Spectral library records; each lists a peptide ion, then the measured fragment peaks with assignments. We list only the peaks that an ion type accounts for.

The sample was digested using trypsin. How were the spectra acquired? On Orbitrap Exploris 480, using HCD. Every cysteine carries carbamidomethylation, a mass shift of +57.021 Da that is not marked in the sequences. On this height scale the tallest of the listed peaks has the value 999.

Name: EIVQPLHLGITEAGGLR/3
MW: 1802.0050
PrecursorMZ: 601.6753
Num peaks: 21
129.065 118 AG internal
175.118 154 y1
215.137 999 a2
228.132 362 VQ internal
243.132 424 b2
324.191 109 b3-H2O
348.200 196 PLH internal
402.243 201 y4
461.284 135 PLHL internal
473.277 273 y5
562.312 499 y11 2+
667.377 936 y13 2+
703.371 353 y7
722.403 288 y14-H2O 2+
722.898 832 y14-NH3 2+
780.943 144 y15 2+
816.453 140 y8
873.473 776 y9
986.559 469 y10
1123.621 183 y11
1333.737 131 y13
ID confidence: 98%

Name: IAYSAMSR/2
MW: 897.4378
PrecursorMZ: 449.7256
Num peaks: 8
136.075 999 imm Y
157.132 412 a2
175.117 278 y1
185.127 284 b2
464.224 177 y4
551.256 342 y5
714.317 723 y6
785.354 475 y7
ID confidence: 99%

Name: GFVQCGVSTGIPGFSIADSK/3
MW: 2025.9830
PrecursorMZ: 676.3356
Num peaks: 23
120.080 200 imm F
129.101 125 y1-H2O
147.112 61 y1
155.081 148 PG internal
177.100 108 a2
205.095 117 b2
228.132 79 VQ internal
234.143 257 y2
302.149 77 y6-NH3 2+
349.167 57 y3
389.181 75 PGFS internal
420.208 117 y4
445.184 42 VQCG internal
461.233 792 y9 2+
620.316 98 y6
748.339 76 b7
767.390 140 y7
824.406 251 y8
903.462 63 y9-H2O
921.459 999 y9
975.434 78 b10-H2O
976.414 49 b10-NH3
993.441 104 b10
ID confidence: 99%